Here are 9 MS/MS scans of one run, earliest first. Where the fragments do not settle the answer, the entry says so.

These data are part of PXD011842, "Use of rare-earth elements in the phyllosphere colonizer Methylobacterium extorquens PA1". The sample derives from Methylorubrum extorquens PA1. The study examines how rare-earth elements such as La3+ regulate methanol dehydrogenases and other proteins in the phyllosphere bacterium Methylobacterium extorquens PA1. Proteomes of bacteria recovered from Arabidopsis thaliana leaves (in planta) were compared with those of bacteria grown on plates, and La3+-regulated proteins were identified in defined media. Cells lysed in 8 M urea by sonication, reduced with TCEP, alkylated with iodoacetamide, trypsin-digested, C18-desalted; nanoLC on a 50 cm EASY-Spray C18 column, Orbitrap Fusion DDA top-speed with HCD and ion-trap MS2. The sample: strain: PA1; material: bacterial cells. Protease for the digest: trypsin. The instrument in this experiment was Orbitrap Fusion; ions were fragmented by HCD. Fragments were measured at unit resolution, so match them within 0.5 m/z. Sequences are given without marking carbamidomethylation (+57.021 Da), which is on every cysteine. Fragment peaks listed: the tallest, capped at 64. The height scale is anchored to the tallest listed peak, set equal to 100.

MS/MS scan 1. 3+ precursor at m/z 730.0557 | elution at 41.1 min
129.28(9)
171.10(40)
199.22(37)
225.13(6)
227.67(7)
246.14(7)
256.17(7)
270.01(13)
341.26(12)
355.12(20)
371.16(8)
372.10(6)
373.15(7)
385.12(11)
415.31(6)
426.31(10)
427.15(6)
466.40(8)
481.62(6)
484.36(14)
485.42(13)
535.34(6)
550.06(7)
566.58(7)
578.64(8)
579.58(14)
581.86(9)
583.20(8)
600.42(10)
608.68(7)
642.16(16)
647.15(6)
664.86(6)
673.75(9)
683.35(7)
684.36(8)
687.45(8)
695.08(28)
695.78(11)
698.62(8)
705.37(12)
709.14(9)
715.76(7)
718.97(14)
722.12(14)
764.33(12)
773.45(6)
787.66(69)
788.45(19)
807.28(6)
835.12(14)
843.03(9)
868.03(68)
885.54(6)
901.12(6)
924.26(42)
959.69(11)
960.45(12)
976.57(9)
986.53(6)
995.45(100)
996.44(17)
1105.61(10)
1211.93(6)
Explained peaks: nothing assigned
Candidate: no confident match
Observed mass: 2187.145 Da

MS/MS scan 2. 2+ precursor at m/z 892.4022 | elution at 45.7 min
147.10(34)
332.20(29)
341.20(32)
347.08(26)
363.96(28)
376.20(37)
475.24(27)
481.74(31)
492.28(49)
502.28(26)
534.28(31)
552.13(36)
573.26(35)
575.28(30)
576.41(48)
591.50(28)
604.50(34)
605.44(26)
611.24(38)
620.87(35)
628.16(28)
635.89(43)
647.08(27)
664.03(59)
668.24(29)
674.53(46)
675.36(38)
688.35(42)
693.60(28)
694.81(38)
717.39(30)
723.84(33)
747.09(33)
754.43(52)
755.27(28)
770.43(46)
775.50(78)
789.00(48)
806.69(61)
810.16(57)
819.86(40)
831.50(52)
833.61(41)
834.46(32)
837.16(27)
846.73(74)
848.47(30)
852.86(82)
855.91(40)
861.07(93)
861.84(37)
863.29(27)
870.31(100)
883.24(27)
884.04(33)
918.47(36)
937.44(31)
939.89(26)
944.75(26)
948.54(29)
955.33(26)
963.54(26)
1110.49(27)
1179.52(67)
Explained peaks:
147.10	y1
332.20	y3
492.28	y4
591.50	y5
688.35	y6
848.47	y7
963.54	y8
1179.52	y10
475.24	y4-NH3
573.26	y5-H2O
883.24	parent-H2O^2+
Candidate: AASYLVSEDCPVCQGK, fairly confident
Modifications: only the fixed ones | Matched intensity: 16% | Cleavages seen: 8 of 15 | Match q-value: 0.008 | Observed mass: 1782.790 Da

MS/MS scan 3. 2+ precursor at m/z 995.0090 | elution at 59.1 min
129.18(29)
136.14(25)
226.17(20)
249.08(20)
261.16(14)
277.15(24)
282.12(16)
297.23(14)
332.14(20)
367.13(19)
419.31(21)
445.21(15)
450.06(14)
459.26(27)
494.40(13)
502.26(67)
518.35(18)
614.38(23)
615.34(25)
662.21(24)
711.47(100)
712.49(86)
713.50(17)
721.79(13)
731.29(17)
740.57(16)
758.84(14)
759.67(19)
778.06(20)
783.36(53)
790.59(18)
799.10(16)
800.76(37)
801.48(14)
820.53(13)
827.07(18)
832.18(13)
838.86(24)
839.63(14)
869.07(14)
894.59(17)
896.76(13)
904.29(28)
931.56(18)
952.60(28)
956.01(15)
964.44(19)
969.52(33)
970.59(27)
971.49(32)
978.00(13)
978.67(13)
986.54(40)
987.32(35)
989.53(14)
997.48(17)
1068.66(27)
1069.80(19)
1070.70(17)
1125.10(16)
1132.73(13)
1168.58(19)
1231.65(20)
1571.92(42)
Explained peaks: nothing assigned
Candidate: unassigned
Observed mass: 1988.003 Da

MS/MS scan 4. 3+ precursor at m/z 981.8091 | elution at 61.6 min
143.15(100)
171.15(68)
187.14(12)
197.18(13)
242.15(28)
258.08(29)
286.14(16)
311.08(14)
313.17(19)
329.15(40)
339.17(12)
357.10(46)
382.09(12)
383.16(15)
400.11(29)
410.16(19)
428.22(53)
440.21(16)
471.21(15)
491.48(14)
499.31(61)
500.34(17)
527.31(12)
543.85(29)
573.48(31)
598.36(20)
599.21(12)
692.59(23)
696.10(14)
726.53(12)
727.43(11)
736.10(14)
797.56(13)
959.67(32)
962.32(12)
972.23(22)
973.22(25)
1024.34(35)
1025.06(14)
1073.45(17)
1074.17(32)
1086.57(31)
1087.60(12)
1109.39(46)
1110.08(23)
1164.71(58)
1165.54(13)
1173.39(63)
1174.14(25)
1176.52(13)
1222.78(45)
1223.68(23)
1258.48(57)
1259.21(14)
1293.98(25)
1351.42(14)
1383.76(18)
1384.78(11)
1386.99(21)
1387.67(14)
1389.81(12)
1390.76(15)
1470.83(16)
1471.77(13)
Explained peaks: nothing assigned
Candidate: unidentified
Observed mass: 2942.405 Da

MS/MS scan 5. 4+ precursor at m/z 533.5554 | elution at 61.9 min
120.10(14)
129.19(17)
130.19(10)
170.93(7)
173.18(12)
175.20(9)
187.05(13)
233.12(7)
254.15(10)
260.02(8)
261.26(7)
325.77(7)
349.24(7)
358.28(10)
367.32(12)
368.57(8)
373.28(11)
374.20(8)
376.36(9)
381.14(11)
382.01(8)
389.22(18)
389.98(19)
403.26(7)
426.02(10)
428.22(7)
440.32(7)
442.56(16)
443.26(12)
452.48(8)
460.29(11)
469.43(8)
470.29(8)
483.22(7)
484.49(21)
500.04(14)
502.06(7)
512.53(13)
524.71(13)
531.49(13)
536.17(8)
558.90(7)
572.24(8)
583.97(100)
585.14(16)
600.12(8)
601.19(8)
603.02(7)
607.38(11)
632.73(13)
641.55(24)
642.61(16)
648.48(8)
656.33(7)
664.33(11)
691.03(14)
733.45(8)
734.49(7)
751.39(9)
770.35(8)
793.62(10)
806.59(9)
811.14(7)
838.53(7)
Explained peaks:
175.20	y1
770.35	y7
443.26	y8^2+
500.04	y9^2+
583.97	y11^2+
641.55	y12^2+
691.03	y13^2+
254.15	b2
325.77	b6^2+
751.39	b7
376.36	b7^2+
426.02	b8^2+
483.22	b9^2+
733.45	b7-H2O
Candidate: PRPPTTTVDPALDAAALLRR, confident
Modifications: none | Matched intensity: 32% | Cleavages seen: 9 of 19 | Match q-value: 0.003 | Observed mass: 2130.192 Da

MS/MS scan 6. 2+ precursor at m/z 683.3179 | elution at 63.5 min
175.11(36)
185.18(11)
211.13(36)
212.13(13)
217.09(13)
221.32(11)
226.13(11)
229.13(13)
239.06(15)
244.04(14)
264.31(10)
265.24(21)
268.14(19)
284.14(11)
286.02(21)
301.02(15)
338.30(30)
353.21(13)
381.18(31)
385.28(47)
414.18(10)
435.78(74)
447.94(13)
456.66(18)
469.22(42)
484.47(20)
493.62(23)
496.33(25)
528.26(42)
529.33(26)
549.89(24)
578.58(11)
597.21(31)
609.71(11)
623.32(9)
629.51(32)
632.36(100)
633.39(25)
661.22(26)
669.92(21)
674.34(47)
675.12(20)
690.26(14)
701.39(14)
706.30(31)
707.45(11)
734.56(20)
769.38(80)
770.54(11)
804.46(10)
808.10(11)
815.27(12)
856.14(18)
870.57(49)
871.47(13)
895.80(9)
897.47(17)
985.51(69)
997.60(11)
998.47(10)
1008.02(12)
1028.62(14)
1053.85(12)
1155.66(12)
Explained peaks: nothing assigned
Candidate: no reliable match
Observed mass: 1364.621 Da

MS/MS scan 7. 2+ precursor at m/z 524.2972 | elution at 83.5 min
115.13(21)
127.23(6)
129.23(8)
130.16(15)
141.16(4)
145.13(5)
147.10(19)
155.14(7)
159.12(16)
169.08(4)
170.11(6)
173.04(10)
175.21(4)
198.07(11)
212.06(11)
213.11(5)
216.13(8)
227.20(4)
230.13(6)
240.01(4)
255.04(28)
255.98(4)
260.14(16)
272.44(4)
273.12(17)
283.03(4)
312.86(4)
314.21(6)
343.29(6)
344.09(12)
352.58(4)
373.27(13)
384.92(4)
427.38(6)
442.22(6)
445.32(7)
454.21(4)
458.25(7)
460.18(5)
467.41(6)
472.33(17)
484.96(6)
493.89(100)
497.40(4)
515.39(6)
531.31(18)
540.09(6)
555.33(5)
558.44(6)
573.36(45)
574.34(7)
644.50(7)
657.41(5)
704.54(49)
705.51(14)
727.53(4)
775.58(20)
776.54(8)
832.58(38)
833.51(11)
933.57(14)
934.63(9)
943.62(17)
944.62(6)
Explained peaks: nothing assigned
Candidate: none found
Observed mass: 1046.580 Da

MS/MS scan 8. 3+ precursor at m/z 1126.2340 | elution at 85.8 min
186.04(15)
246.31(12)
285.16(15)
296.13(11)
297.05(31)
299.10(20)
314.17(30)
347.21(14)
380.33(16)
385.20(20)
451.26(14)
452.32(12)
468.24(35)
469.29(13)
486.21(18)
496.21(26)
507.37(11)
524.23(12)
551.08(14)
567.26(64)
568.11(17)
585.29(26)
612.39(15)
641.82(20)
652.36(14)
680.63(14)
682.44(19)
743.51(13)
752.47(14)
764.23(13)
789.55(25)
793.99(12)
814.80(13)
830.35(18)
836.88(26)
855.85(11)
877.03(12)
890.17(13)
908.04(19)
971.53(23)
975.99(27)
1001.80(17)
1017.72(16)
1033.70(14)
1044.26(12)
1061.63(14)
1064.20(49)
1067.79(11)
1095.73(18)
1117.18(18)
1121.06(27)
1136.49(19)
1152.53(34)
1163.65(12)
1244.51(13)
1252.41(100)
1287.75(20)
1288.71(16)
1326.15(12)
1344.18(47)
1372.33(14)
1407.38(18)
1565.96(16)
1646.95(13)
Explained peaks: nothing assigned
Candidate: unidentified
Observed mass: 3375.680 Da

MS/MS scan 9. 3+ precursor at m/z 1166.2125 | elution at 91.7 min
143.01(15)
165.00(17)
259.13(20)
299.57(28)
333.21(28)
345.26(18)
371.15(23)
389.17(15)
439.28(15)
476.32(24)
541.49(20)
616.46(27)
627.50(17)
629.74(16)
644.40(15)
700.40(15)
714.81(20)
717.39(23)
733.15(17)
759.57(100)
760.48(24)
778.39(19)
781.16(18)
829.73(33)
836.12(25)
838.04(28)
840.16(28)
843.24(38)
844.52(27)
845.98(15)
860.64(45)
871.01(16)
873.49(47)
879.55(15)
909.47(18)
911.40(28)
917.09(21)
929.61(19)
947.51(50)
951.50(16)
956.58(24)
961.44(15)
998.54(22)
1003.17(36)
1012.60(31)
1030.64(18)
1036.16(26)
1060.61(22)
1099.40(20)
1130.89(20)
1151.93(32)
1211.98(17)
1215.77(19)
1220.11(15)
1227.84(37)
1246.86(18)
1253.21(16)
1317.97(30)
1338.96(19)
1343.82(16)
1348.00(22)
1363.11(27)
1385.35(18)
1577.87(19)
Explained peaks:
345.26	y3
476.32	y4
759.57	y7
860.64	y8
947.51	y9
1060.61	y10
1577.87	y15
389.17	b4
911.40	b17^2+
644.40	y6-H2O
371.15	b4-H2O
717.39	b7-H2O
951.50	b18-H2O^2+
929.61	y18-H2O^2+ or y9-H2O
760.48	y7 isotope
Candidate: ETSAAQFTGEIDHFSQAVTEGTEISTPGEMGLR, fairly confident
Modifications: none | Matched intensity: 29% | Cleavages seen: 9 of 32 | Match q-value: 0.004 | Observed mass: 3495.616 Da